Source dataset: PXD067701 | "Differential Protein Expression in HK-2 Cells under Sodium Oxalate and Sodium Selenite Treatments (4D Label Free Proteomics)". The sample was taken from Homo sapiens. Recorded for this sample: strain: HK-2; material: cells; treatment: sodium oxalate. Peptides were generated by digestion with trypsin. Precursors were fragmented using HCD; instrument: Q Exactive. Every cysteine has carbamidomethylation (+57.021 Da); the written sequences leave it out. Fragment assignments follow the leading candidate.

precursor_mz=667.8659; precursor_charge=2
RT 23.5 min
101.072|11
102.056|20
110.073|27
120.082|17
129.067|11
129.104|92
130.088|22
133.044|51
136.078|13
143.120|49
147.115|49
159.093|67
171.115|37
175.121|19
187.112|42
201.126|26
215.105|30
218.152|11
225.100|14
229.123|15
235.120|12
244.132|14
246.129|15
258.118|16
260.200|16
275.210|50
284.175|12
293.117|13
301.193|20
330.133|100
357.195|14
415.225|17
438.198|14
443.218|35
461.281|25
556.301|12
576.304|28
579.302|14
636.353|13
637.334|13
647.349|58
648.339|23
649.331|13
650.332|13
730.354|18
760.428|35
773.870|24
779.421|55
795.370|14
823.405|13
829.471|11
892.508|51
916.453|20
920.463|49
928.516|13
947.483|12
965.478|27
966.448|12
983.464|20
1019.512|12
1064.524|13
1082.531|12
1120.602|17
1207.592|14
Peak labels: 147.115 y1; 284.175 y2; 579.302 y5; 779.421 y7; 892.508 y8; 1120.602 y10; 215.105 b2; 330.133 b3; 443.218 b4; 556.301 b5; 129.104 y1-H2O; 130.088 y1-NH3; 648.339 y6-H2O; 187.112 a2; 415.225 a4; 110.073 Imm-H
Rank 1: DVDILISGHTHK
Estimated confidence: 99%
Modifications: none | Elemental formula: C58H95N17O19 | Precursor error: +13.7 ppm | Intensity explained: 37% | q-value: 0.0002 | Taxon: Homo sapiens | Specificity: one end was not made by the enzyme